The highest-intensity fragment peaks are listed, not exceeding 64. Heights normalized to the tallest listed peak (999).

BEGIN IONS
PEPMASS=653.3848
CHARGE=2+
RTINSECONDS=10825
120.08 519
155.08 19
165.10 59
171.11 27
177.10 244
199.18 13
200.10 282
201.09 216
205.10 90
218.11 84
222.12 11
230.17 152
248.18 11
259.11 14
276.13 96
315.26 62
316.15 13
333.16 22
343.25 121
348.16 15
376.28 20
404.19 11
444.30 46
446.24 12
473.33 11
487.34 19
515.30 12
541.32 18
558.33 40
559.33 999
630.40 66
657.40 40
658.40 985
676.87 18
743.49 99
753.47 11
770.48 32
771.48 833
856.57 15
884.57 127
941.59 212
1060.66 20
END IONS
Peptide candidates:
- [TMT6plex]-ITDVIIGFQA | 99%
Molecular formula: C58[13C]4H101N12[15N]O17; Calculated monoisotopic mass: 1304.7543 Da; Precursor error: +0.6 ppm; Cleavages seen: 8 of 9; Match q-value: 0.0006; Precursor neutral mass: 1304.755 Da; Peptide ends: one end was not made by the enzyme; Order taken from the database: Q9-A10
Fragment ions:
218.11 y2
343.25 b1
444.30 b2
559.33 b3
658.40 b4
771.48 b5
884.57 b6
941.59 b7
200.10 y2-H2O
201.09 y2-NH3
348.16 y3-NH3
404.19 y4-H2O
541.32 b3-H2O
753.47 b5-H2O
315.26 a1
630.40 a4
743.49 a5
856.57 a6
171.11 int IG
177.10 int GF-CO
205.10 int GF
276.13 int FQ
316.15 int TDV
333.16 int GFQ
446.24 int IGFQ
120.08 immonium F
230.17 intact tag

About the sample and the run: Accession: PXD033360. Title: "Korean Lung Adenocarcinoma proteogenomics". The sample was sourced from Homo sapiens. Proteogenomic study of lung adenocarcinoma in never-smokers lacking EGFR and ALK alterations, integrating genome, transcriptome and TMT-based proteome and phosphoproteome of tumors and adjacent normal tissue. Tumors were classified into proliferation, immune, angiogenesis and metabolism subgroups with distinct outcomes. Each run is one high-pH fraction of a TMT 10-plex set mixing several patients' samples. Conditions of this sample: material: lung tissue; clinical group: never-smoker lung adenocarcinoma without EGFR or ALK alteration; extract: tryptic peptides, high-pH reversed-phase fraction, global proteome; fraction: 14. Digestion enzyme: trypsin. Fragmentation: HCD; instrument: Q Exactive.